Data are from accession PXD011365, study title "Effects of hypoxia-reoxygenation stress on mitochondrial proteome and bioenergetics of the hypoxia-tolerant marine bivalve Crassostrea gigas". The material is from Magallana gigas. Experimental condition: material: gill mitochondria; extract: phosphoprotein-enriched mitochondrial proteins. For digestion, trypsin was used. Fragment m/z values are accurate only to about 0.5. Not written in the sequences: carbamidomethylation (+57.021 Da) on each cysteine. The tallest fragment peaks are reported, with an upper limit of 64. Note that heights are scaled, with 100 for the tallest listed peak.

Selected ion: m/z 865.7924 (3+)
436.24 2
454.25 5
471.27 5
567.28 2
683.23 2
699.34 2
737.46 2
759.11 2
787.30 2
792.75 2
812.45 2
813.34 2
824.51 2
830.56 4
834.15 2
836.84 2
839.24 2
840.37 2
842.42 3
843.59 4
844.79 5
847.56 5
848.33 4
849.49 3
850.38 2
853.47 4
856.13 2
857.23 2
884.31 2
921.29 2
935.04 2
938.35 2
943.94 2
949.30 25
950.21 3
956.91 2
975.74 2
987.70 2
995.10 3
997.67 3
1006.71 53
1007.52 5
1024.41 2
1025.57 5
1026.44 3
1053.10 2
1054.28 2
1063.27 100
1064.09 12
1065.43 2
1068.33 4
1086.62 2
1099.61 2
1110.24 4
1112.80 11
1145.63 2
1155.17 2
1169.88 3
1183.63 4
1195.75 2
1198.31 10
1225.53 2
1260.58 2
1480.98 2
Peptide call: SLGNVIDPLDVIYGITLEELHER
Confidence: secure, 99%
Monoisotopic mass: 2594.3592 Da | Mass error: -1.5 ppm | Matched intensity: 59% | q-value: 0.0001 | Order taken from the database: S1-L2, P8-R23
Fragment annotation:
* 1063.27 = y18^2+
* 1006.71 = y17^2+
* 949.30 = y16^2+
* 1112.80 = y19^2+
* 1198.31 = y21^2+
* 471.27 = b5
* 1169.88 = y20^2+
* 997.67 = y17-H2O^2+
* 567.28 = b6-NH3